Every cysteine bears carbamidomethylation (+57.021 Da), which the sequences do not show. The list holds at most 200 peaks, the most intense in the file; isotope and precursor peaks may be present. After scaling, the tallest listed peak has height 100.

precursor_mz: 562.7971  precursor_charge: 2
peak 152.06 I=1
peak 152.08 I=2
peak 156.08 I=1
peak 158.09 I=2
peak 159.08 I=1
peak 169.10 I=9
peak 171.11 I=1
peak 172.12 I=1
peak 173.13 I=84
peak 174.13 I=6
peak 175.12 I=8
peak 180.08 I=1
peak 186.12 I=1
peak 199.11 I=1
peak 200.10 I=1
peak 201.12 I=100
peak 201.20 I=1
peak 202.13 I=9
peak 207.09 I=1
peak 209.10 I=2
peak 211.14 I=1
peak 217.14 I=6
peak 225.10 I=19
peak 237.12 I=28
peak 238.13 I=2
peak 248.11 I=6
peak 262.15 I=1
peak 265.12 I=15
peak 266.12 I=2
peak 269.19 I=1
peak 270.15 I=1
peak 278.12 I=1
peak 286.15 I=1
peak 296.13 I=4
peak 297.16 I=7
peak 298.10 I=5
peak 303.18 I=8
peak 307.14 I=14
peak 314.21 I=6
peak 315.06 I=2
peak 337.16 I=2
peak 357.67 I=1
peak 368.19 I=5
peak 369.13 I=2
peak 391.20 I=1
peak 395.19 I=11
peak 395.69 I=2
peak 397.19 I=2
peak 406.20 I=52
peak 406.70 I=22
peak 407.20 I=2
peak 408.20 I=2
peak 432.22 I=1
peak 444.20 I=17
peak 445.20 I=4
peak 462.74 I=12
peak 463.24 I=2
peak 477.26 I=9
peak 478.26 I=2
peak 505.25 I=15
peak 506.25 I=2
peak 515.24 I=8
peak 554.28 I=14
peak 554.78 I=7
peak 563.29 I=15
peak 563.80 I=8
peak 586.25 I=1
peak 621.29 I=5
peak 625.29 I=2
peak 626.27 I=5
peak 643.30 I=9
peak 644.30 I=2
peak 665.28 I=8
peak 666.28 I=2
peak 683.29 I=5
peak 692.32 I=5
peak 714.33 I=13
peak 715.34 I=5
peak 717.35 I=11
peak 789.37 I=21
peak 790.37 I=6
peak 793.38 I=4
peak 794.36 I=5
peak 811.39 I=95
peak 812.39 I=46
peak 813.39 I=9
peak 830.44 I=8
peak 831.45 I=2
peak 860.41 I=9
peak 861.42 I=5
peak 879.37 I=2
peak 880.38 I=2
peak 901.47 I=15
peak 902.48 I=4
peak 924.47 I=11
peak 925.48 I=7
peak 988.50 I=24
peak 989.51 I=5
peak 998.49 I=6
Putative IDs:
#1 TVIPAQAHCK, 99%
Modifications: only the fixed ones; Formula: C48H81N15O14S; Precursor error: -1.0 ppm; Explained intensity: 67%; Cleavages seen: 7 of 9; Protein: Peptidase, M20/M25/M40 family (SPO2597, Q5LQ96); Residues: 322-331; Organism: Ruegeria pomeroyi; Neutral mass: 1123.580 Da
Explained peaks:
- int(PA), 169.10
- a2, 173.13
- a2 13C, 174.13
- int(AQ), 200.10
- b2, 201.12
- b2 13C, 202.13
- int(AH), 209.10
- int(IP), 211.14
- int(PAQ), 297.16
- int(HC), 298.10
- y2, 307.14
- b3, 314.21
- int(QAH), 337.16
- y6²⁺, 357.67
- int(PAQA), 368.19
- int(AHC), 369.13
- y7²⁺, 406.20
- y7²⁺ 13C, 406.70
- y7²⁺ 13C2, 407.20
- y3, 444.20
- y3 13C, 445.20
- y8²⁺, 462.74
- y8²⁺ 13C, 463.24
- int(PAQAH), 505.25
- int(PAQAH) 13C, 506.25
- y4, 515.24
- parent-NH3²⁺, 554.28
- parent-NH3²⁺ 13C, 554.78
- y5-NH3, 626.27
- y5, 643.30
- y5 13C, 644.30
- int(PAQAHC), 665.28
- int(PAQAHC) 13C, 666.28
- y6, 714.33
- y6 13C, 715.34
- y7-NH3, 794.36
- y7, 811.39
- y7 13C, 812.39
- y7 13C2, 813.39
- y8, 924.47
- y8 13C, 925.48
Further peaks fit a co-eluting peptide: HSALGVEEQR, 2+, precursor 563.28. Ions: y1 175.12, b2 225.10, b3 296.13, y2 303.18, y3 432.22, y6 717.35, y7 830.44, y8 901.47, y9 988.50

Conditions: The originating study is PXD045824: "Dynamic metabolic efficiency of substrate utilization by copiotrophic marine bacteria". The study's record names Alteromonas macleodii and Ruegeria pomeroyi DSS-3. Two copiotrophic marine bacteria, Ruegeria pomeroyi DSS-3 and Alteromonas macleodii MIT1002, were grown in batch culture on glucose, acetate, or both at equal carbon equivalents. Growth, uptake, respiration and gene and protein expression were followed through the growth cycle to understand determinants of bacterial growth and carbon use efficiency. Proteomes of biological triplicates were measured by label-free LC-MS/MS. Experimental condition: strain: DSS-3; material: cells; medium: acetate. The digest was prepared with trypsin. Note that the instrument was Orbitrap Fusion.